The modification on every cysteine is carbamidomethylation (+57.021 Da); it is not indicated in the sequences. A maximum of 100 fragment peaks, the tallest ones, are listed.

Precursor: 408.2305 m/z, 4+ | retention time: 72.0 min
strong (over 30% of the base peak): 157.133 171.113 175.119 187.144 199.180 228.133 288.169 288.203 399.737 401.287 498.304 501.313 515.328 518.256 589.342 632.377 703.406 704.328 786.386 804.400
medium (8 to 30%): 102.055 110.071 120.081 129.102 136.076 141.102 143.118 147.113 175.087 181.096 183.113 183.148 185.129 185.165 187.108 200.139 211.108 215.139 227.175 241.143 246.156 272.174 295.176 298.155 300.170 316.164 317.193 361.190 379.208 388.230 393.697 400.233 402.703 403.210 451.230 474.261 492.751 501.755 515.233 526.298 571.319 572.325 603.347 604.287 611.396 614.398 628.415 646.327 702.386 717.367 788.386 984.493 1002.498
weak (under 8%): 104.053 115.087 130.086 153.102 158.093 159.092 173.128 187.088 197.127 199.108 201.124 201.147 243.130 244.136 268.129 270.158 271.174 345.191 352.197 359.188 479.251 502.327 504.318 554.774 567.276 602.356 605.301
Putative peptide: TIHHDLSPTLNLIR [0.99]
PTMs: none; Elemental formula: C72H120N22O21; Precursor error: -4.3 ppm; Bonds covered: 11 of 13; Measured neutral mass: 1628.893 Da
Fragment annotation: Imm-H (110.071) | y1-NH3 (158.093) | y1 (175.119) | a2 (187.144) | b2-H2O (197.127) | y3^2 (201.147) | b2 (215.139) | y2-NH3 (271.174) | y2 (288.203) | b3 (352.197) | b6^2 (359.188) | b7-H2O^2 (393.697) | y3 (401.287) | b7^2 (402.703) | b8^2 (451.230) | b9-H2O^2 (492.751) | y4-NH3 (498.304) | b9^2 (501.755) | y4 (515.328) | b5 (604.287) | y5 (628.415) | b6 (717.367) | b7-H2O (786.386) | b7 (804.400) | b9-H2O (984.493) | b9 (1002.498)

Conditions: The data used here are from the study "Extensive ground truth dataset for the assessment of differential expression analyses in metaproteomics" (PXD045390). Peptides were generated by digestion with trypsin. The measurements used Orbitrap Exploris 480 as the mass spectrometer and HCD for fragmentation.